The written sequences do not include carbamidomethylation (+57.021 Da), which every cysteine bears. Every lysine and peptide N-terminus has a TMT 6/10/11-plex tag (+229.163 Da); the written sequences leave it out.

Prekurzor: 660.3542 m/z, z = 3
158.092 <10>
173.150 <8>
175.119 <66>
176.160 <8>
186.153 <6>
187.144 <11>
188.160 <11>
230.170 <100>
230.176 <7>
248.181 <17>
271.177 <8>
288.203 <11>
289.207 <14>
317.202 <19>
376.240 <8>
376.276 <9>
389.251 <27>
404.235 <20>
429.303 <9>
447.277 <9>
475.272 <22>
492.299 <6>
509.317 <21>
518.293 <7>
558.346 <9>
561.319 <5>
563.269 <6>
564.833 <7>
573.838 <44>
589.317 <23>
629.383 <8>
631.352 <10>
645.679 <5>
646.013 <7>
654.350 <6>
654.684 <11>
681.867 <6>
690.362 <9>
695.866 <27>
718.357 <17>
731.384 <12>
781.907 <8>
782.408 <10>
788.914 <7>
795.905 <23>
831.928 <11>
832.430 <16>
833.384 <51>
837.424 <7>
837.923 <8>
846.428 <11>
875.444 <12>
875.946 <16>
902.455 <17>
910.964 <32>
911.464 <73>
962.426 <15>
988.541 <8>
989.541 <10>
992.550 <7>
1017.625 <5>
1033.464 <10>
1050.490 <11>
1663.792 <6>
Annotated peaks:
y1-NH3+: 158.092
y1+: 175.119
cleaved tag: 230.170
y2-NH3+: 271.177
y2+: 288.203
a1+: 289.207
b1+: 317.202
a2+: 376.240
y3+: 389.251
b2+: 404.235
int AK: 429.303
a3+: 447.277
b3+: 475.272
y7++: 509.317
y4+: 518.293
int EAK: 558.346
a4+: 561.319
y8-H2O++: 564.833
y8++: 573.838
b4+: 589.317
int EAKA: 629.383
y9++: 631.352
parent-H2O+++: 654.350
parent-NH3+++: 654.684
a5+: 690.362
b9++: 695.866
b5+: 718.357
b10++: 731.384
b11++: 795.905
y13++: 831.928
y13++ isotope: 832.430
b6+: 833.384
b12-H2O++: 837.424
b12-NH3++: 837.923
b12++: 846.428
b7+: 962.426
y7+: 1017.625
b8+: 1033.464
Peptide: SSANEDEAKAETIR (confidence 99%)
Chemical formula: C76[13C]8H141N21[15N]2O31
Calculated monoisotopic mass: 1978.0373 Da
Mass error: +1.8 ppm
Matched intensity: 68%
Bond coverage: 13 of 13
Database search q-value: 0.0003
Measured neutral mass: 1978.041 Da
Residues whose order the peaks leave open: none

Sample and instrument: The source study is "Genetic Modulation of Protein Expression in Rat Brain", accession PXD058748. Sample organism: Rattus norvegicus. Conditions of this sample: material: whole brain. Proteins were cut into peptides with trypsin. These are HCD spectra acquired on Orbitrap Fusion.